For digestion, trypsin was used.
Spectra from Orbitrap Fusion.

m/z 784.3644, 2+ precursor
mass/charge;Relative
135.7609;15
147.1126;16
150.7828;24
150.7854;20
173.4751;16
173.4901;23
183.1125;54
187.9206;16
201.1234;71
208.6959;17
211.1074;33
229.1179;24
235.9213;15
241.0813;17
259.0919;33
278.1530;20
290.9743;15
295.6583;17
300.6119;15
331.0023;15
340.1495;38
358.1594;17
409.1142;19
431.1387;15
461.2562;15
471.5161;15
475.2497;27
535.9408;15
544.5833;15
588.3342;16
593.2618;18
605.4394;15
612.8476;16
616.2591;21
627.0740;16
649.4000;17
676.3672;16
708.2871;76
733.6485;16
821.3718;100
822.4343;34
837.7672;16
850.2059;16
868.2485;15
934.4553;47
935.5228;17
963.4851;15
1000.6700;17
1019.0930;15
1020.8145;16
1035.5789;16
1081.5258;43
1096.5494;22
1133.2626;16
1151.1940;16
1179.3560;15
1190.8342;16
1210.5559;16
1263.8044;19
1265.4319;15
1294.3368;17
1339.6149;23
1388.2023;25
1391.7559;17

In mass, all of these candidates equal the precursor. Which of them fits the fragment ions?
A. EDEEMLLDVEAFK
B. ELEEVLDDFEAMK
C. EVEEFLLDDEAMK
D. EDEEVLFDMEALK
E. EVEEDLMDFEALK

EVEEFLLDDEAMK (C).

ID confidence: firm
Fragment ions: y1 = 147.1126, a2 = 201.1234, b2-H2O = 211.1074, b2 = 229.1179, y2 = 278.1530, b3-H2O = 340.1495, b3 = 358.1594, internal DDEA = 431.1387, y5 = 593.2618, b5-H2O = 616.2591, y6 = 708.2871, y7 = 821.3718, y8 = 934.4553, y9 = 1081.5258, y10 = 1210.5559, y11 = 1339.6149